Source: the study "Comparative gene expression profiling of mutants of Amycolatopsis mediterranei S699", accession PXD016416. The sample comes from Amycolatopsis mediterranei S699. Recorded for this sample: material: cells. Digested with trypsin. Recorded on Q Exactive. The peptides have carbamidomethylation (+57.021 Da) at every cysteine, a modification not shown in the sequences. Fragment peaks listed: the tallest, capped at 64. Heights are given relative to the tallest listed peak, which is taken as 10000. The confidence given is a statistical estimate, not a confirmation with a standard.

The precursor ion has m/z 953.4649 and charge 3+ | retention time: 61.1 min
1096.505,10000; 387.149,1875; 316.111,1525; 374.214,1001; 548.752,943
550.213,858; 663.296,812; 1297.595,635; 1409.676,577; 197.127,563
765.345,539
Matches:
1. DAEAYLGETITDAVITVPAYFEDAQR, 0.90
Molecular formula: C127H192N30O45
Calculated monoisotopic mass: 2857.3658 Da
Precursor mass error: +2.5 ppm
Bonds covered: 7 of 25
Species: Amycolatopsis mediterranei
Residues the ladder does not order: D1-E3, G7-V17, P18-Y20, F21-D23, A24-R26
What each peak is:
1096.505,10000 <y9>; 387.149,1875 <b4>; 316.111,1525 <b3>; 374.214,1001 <y3>; 548.752,943 <y9^2+>
550.213,858 <b5>; 663.296,812 <b6>; 1297.595,635 <?>; 1409.676,577 <?>; 197.127,563 <int(VP)>
765.345,539 <y6>